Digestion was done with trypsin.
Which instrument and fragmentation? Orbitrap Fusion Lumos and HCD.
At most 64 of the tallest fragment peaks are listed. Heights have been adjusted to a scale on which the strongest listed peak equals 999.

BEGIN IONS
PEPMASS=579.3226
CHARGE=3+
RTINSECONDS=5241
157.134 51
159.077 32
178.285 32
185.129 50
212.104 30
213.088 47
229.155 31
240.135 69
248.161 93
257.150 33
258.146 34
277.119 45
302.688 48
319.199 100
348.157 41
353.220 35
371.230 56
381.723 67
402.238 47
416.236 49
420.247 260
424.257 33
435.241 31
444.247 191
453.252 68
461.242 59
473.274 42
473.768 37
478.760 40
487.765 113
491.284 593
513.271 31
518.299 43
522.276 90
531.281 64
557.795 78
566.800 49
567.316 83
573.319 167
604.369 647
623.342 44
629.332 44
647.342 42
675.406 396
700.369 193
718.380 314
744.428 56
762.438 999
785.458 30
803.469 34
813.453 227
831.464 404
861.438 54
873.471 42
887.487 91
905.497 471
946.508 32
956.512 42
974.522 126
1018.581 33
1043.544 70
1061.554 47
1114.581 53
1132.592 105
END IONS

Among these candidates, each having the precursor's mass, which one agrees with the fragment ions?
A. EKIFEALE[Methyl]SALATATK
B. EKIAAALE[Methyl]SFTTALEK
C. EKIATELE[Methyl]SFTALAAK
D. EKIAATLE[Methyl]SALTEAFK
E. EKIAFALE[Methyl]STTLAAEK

A

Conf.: 90%
Identified fragments: 157.134 internal-AL-CO | 159.077 internal-SA | 185.129 internal-AL | 229.155 internal-LE[Methyl]-CO | 240.135 b2-H2O | 248.161 y2 | 257.150 internal-LE[Methyl] | 258.146 b2 | 277.119 internal-FE | 302.688 y6++ | 319.199 y3 | 348.157 internal-FEA | 353.220 b3-H2O | 371.230 b3 | 381.723 y8++ | 402.238 y4-H2O | 416.236 b7++ | 420.247 y4 | 444.247 y9-H2O++ | 453.252 y9++ | 461.242 internal-IFEA | 473.274 y5-H2O | 478.760 b8-H2O++ | 487.765 b8++ | 491.284 y5 | 518.299 b4 | 522.276 b9-H2O++ | 531.281 b9++ | 557.795 b10-H2O++ | 566.800 b10++ | 573.319 precursor-H2O+++ | 604.369 y6 | 623.342 b11++ | 629.332 b5-H2O | 647.342 b5 | 675.406 y7 | 700.369 b6-H2O | 718.380 b6 | 744.428 y8-H2O | 762.438 y8 | 803.469 a7 | 813.453 b7-H2O | 831.464 b7 | 887.487 y9-H2O | 905.497 y9 | 956.512 b8-H2O | 974.522 b8 | 1018.581 y10 | 1043.544 b9-H2O | 1061.554 b9 | 1114.581 b10-H2O | 1132.592 b10